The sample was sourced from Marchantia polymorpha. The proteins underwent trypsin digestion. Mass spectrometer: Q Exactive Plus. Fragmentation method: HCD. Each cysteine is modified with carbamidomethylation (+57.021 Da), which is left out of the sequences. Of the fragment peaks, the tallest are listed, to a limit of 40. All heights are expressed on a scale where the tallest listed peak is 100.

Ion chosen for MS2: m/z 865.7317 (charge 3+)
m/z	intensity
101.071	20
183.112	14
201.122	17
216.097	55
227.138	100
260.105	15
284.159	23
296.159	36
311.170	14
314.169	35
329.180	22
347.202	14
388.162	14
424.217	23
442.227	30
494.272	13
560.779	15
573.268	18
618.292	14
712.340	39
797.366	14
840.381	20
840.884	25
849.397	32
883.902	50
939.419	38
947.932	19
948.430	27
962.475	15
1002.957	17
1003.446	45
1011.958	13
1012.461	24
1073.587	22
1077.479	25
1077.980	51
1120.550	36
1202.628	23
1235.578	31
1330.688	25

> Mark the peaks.
* 347.202 = y3+ +ATR
* 494.272 = y4+ +F
* 712.340 = y6+ +SM
* 849.397 = y7+ +H
* 962.475 = y8+ +L
* 1120.550 = y10+ +GT
* 560.779 = y10++
* 1235.578 = y11+ +D
* 618.292 = y11++
* 840.381 = y15++
* 883.902 = y16++ +S
* 947.932 = y17++ +Q
* 1011.958 = y18++ +Q
* 1077.479 = y19++ +M
* 227.138 = b2+ +(ac)-AL
* 314.169 = b3+ +S
* 442.227 = b4+ +Q
* 573.268 = b5+ +M
* 1003.446 = b9+
* 939.419 = y17-NH3++
* 1002.957 = y18-H2O++
* 296.159 = b3-H2O+
* 424.217 = b4-H2O+
* 183.112 = int LS-H2O
* 201.122 = int LS
* 216.097 = int SQ
* 260.105 = int QM
* 311.170 = int LSQ-H2O
* 329.180 = int LSQ
* 388.162 = int QMQ
* 101.071 = Q immonium
* 840.884 = y15++ M+1
* 948.430 = y17++ M+1
* 1012.461 = y18++ M+1
* 1077.980 = y19++ M+1

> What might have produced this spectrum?
(ac)-ALSQMQQSSDEIDGTLHSMFATR 0.99

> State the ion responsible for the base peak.
That peak, m/z 227.138, is b2+: the first 2 residues (AL), charge 1+.

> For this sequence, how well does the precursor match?
Referenced to the computed m/z of 865.7320, the error is -0.3 ppm.

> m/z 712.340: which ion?
The peak at m/z 712.340 is the ion y6+, which here means the last 6 residues (SMFATR), charge 1+.

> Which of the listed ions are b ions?
b2, b3, b4, b5 and b9.